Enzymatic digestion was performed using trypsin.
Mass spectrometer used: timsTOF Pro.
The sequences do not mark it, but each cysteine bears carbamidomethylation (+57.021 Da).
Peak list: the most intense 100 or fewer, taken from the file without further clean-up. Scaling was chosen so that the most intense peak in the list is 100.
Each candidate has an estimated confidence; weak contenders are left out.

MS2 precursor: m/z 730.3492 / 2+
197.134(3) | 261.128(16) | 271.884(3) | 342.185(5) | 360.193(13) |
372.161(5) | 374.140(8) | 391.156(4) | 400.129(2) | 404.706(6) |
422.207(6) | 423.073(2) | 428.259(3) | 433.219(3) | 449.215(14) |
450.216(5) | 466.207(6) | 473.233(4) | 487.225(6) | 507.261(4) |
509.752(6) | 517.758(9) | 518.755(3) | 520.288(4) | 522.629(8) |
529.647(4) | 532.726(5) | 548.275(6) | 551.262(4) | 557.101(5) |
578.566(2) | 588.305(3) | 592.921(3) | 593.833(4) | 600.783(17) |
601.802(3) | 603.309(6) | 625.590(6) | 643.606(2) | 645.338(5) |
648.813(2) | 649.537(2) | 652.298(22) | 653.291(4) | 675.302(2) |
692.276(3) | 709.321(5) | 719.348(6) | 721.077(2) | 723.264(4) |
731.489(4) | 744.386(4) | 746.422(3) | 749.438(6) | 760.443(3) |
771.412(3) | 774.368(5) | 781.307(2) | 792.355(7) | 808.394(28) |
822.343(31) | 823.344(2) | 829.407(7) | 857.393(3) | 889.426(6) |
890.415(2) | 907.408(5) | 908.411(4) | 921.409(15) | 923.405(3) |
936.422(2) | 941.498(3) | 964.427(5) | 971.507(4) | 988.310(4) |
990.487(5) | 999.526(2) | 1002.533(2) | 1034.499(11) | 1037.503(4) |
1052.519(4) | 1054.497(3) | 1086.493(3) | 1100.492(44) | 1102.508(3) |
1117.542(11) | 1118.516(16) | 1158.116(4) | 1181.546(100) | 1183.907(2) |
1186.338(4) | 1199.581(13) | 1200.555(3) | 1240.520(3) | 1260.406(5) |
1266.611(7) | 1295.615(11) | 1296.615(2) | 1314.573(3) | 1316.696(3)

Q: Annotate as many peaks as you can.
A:
- b10, 1181.546
- y9, 1100.492
- b7, 808.394
- y5, 652.298
- b2, 261.128
- internal VPDH, 449.215
- y10, 1199.581
- b3, 360.193
- b9, 1034.499
- b10-CH4SO, 1117.542
- b9 2+, 517.758
- internal PEM(ox), 374.140
- b7 2+, 404.706
- internal PEM(ox)I, 487.225
- b6, 709.321
- internal VPDH iso1, 450.216
- b6-CH4SO, 645.338
- b3-H2O, 342.185
- y5-CH4SO, 588.305

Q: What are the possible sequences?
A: M(ox)IVPDHVPEM(ox)IF, probability 0.98

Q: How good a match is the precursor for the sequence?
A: Computed m/z 730.3516, giving -3.3 ppm error.

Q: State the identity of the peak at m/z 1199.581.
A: That peak, m/z 1199.581, is y10: the last 10 residues (VPDHVPEMIF), charge 1+.